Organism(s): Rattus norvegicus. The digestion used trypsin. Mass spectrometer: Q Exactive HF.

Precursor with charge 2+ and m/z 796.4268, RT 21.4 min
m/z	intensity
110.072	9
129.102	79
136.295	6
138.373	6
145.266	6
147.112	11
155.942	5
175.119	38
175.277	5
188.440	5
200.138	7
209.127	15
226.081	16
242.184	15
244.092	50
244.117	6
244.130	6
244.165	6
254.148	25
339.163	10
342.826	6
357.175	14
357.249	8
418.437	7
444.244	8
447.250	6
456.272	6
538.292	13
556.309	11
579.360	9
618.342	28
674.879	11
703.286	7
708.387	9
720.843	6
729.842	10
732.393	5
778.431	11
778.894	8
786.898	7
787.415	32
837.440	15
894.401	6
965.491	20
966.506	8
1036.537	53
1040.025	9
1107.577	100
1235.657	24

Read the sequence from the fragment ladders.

Precursor neutral mass is 1590.839 Da (m/z 796.4268, charge state 2+).

y ladder as read from the C-terminus, with water plus a proton (19.018) as the base:
y1 175.119: +156.101 = R
y 579.360: +404.241 = unidentified residues
y 837.440: +258.080 = a mass that would fit E + E
y 965.491: +128.051 = Q
y 1036.537: +71.046 = A
y 1107.577: +71.040 = A
y 1235.657: +128.080 = K
From the last y ion to the intact peptide (MH+): 356.19 = unidentified residues

b ladder, read from the N-terminal end, beginning with a proton (1.007):
b2 244.092: +243.085 = a gap that may be D + Q, or E + N, or G + W (this step gives no order)
b3 357.175: +113.083 = L/I
b5 556.309: +199.134 = a gap that may be A + K (this step gives no order)

These steps get as far as [243.085 Da]LKAAQ[258.080 Da][404.241 Da]R, leaving the gaps open. L is written for L/I.

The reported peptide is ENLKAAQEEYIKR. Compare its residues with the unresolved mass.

243.085 = EN (calculated 243.086)
258.080 = EE (calculated 258.085)
404.241 = YIK (calculated 404.242)
Total: 1590.837 Da calculated, 1590.839 Da from the precursor.

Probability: 0.99
Assignments: 175.119 [y1+ +R]; 579.360 [y4+ +YIK]; 837.440 [y6+ +EE]; 965.491 [y7+ +Q]; 1036.537 [y8+ +A]; 1107.577 [y9+ +A]; 1235.657 [y10+ +K]; 618.342 [y10++]; 674.879 [y11++ +L]; 244.092 [b2+ +EN]; 357.175 [b3+ +L]; 556.309 [b5+ +KA]; 226.081 [b2-H2O+]; 339.163 [b3-H2O+]; 538.292 [b5-H2O+]; 787.415 [p-H2O++]; 200.138 [internal-KA]; 242.184 [internal-LK]